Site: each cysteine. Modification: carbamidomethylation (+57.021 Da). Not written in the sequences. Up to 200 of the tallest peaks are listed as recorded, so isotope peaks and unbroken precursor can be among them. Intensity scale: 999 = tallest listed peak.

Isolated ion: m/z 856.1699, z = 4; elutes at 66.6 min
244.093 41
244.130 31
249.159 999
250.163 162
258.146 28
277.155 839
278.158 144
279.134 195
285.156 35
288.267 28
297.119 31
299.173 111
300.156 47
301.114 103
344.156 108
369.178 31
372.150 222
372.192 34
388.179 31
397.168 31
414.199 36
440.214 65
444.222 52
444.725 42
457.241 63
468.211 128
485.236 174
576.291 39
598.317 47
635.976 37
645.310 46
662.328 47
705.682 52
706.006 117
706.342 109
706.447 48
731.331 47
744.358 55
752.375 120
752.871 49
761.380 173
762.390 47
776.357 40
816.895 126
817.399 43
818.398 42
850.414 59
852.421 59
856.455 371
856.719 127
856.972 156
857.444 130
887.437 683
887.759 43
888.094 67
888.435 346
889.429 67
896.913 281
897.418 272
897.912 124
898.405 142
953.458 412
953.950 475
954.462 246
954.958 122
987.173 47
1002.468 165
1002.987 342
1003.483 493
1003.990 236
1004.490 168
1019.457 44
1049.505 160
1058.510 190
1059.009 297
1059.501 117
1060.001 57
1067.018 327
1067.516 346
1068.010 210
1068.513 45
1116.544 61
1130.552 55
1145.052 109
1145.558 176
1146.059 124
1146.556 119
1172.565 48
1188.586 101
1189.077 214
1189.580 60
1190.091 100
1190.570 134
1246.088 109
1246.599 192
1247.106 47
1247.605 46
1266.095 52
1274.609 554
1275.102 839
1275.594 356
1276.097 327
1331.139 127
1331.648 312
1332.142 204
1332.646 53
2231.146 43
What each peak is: int EN 244.093; int KD 244.130; a2 249.159; a2 iso1 250.163; y2-NH3 258.146; b2 277.155; b2 iso1 278.158; int GVQ 285.156; int NAL 299.173; int IGE 300.156; int GEN 301.114; int GENA 372.150; int IGEN 414.199; y7 2+ 444.222; y7 2+ iso1 444.725; y14 3+ 635.976; y5-NH3 645.310; y5 662.328; b7-NH3 744.358; y11 2+ 752.375; y11 2+ iso1 752.871; b7 761.380; b7 iso1 762.390; y12 2+ 816.895; y12 2+ iso1 817.399; y7 887.437; y22 3+ 887.759; y22 3+ iso1 888.094; y7 iso1 888.435; y13 2+ 896.913; y13 2+ iso1 897.418; y13 2+ iso2 897.912; y14 2+ 953.458; y8 1002.468; y15 2+ 1002.987; y15 2+ iso1 1003.483; y15 2+ iso2 1003.990; y15 2+ iso3 1004.490; y16-NH3 2+ 1058.510; y16-NH3 2+ iso1 1059.009; y16 2+ 1067.018; y16 2+ iso1 1067.516; y16 2+ iso2 1068.010; y16 2+ iso3 1068.513; y17 2+ 1116.544; y9 1130.552; y18 2+ 1145.052; y18 2+ iso1 1145.558; y18 2+ iso2 1146.059; y18 2+ iso3 1146.556; b12-H2O 1172.565; y19 2+ 1188.586; b12 1190.570; y20 2+ 1246.088; y20 2+ iso1 1246.599; y20 2+ iso2 1247.106; y20 2+ iso3 1247.605; y21-NH3 2+ 1266.095; y21 2+ 1274.609; y21 2+ iso1 1275.102; y21 2+ iso2 1275.594; y21 2+ iso3 1276.097; y22 2+ 1331.139; y22 2+ iso1 1331.648; y22 2+ iso2 1332.142; y22 2+ iso3 1332.646
Peptide: LYIGENALGDSGVQVLCEK[+114.0429]MKDPQCNLQK (confidence 0.95) or LYIGENALGDSGVQVLCEKMK[+114.0429]DPQCNLQK (confidence 0.05)
Localization is not certain.
Modifications: a diglycine remnant of ubiquitin on K19
Elemental formula: C144H237N41O49S3
Calculated mass: 3420.6476 Da
Explained intensity: 75%
Source protein: NACHT, LRR and PYD domains-containing protein 3 (Nlrp3, Q8R4B8)
Species: Mus musculus
Observed mass: 3420.650 Da
Residues the ladder does not order: L1-Y2, I3-A7, K19-M20, P23-Q24, C25-K29

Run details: The specimen is from Mus musculus. Sample details: material: macrophages; treatment: lipopolysaccharide; extract: K-ε-GG ubiquitin remnant peptide enrichment. Digestion: trypsin. Which instrument and fragmentation? Q Exactive and HCD.